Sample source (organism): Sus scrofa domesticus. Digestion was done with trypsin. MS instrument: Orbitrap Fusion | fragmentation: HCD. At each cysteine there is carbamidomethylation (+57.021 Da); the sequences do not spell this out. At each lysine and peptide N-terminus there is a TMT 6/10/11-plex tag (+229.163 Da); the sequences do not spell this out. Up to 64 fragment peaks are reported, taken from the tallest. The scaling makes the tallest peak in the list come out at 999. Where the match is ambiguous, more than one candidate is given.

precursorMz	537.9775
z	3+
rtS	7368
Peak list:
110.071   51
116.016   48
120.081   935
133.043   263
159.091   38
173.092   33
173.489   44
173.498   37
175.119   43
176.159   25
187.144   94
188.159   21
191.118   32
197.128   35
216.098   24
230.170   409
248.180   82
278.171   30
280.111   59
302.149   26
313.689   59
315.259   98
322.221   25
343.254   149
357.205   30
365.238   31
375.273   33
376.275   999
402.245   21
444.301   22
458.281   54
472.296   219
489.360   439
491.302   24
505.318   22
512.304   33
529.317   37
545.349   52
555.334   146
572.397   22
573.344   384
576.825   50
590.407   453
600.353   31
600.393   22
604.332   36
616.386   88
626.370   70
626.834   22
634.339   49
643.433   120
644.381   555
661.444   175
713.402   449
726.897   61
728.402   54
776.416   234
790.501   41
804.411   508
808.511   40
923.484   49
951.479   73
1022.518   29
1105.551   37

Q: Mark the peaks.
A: 376.275 = y1, 120.081 = Imm-F, 644.381 = b4, 804.411 = b5, 590.407 = y3, 489.360 = y2, 230.170 = cleaved tag, 573.344 = b3, 133.043 = Imm-C(cam), 776.416 = a5, 472.296 = b2, 661.444 = y4, 343.254 = b1, 555.334 = b3-18, 643.433 = y4-18, 315.259 = a1, 616.386 = a4, 951.479 = b6, 626.370 = b4-18, 545.349 = a3, 923.484 = a6, 790.501 = y5-18, 808.511 = y5, 1105.551 = b8-18, 173.092 = int TA, 1022.518 = b7, 322.221 = y4-18(2+), 572.397 = y3-18, 444.301 = a2

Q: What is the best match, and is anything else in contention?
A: IETACFATIK (0.99)

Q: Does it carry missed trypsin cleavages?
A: There are none.

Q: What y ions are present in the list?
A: y1, y2, y3, y4 and y5.

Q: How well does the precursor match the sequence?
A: The deviation from the calculated m/z of 537.9775 is -0.1 ppm.